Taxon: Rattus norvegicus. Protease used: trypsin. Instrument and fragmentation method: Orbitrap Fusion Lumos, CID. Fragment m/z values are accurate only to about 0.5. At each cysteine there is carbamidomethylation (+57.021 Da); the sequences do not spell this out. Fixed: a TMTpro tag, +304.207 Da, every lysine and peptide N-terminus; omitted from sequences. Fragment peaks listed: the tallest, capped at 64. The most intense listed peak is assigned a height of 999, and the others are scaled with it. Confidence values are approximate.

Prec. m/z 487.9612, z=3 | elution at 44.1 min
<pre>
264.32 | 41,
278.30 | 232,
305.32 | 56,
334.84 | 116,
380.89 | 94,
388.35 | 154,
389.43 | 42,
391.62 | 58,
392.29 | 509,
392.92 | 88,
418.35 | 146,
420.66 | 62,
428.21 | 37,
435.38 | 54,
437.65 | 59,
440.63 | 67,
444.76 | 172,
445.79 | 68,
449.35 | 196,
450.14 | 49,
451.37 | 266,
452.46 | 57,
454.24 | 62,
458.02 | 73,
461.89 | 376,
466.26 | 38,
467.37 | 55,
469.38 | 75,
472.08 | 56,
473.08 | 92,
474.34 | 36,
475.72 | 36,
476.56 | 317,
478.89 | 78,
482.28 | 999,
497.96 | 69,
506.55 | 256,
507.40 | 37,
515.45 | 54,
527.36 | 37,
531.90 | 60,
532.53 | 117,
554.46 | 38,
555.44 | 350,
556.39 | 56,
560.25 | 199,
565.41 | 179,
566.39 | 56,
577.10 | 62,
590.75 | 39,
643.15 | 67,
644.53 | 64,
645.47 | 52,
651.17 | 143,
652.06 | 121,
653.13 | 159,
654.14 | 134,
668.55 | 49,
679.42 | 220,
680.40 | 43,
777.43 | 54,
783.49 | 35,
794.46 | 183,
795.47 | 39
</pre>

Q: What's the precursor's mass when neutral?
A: 1460.862 Da. Working: subtract the proton mass 1.00728 from the m/z, then multiply by 3.

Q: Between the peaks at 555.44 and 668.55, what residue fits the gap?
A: The observed gap, 113.11, agrees with the residue mass of leucine or isoleucine (L/I), 113.08.

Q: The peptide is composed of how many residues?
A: Peptide length = 7 residues.

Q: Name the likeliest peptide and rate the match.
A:
#1 LHLDNNK (confidence 99%)

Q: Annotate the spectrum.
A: 482.28 parent-H2O+++; 392.29 b4++; 555.44 b2; 451.37 y1; 506.55 b6++; 278.30 b2++; 679.42 y3; 449.35 b5++; 794.46 y4; 565.41 y2; 418.35 b1; 334.84 b3++; 452.46 y1 13C; 556.39 b2 13C; 566.39 y2 13C; 668.55 b3; 680.40 y3 13C; 795.47 y4 13C; 527.36 a2; 783.49 b4

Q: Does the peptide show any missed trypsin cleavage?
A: There are none.

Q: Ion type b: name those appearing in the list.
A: b1, b2, b3, b4, b5 and b6.

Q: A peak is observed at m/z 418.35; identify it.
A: m/z 418.35 is labelled b1, which refers to the first residue (L), charge 1+.

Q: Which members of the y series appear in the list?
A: y1, y2, y3 and y4.